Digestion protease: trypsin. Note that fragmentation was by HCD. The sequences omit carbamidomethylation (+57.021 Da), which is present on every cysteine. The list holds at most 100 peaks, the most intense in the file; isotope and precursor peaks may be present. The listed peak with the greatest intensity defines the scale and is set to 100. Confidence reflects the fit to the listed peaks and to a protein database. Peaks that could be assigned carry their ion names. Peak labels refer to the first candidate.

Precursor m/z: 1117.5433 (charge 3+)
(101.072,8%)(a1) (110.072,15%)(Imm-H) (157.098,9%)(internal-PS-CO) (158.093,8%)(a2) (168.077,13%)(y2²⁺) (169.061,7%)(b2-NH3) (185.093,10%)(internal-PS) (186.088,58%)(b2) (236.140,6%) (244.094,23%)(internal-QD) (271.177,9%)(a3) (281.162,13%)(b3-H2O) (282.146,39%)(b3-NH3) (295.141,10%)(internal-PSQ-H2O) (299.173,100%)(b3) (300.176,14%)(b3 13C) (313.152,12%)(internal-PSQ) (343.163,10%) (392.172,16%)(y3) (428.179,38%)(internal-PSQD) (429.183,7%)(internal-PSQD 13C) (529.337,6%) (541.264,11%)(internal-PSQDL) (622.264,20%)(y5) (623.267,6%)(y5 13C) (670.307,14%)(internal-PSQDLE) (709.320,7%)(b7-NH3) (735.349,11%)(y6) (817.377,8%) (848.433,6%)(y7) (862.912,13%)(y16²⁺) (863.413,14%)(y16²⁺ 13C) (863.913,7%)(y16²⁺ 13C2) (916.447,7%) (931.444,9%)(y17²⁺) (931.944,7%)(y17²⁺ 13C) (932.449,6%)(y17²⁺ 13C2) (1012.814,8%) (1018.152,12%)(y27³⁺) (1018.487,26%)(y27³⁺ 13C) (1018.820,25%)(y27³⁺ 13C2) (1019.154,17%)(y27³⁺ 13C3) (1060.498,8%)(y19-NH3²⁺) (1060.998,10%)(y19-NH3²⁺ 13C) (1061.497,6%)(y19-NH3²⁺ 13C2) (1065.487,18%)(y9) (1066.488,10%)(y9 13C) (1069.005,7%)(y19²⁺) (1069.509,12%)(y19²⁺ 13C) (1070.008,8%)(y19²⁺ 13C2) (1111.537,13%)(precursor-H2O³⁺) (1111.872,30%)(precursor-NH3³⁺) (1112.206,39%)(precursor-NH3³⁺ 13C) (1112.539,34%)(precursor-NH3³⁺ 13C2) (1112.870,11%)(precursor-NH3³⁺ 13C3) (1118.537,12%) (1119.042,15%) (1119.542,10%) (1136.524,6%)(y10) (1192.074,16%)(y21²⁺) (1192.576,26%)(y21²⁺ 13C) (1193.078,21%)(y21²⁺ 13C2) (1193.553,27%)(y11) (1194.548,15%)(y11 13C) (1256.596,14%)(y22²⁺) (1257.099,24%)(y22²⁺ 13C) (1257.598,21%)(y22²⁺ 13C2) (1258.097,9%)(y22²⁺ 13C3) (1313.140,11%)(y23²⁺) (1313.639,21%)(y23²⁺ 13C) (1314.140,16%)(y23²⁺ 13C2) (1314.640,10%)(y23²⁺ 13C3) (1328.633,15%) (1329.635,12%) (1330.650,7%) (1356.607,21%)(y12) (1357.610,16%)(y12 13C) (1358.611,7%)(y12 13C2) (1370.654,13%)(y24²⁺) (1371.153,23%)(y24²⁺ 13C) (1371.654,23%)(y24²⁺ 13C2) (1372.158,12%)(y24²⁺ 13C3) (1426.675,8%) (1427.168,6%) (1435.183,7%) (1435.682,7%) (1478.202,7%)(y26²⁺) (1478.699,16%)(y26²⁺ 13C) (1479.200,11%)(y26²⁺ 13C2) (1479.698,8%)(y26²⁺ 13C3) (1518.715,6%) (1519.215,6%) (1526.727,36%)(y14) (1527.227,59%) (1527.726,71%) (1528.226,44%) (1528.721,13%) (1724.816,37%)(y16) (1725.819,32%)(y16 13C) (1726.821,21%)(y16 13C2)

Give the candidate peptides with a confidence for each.
QGLPSQDLEFVQFHPTGIYGAGCLITEGCR
Certainty: confident, 99%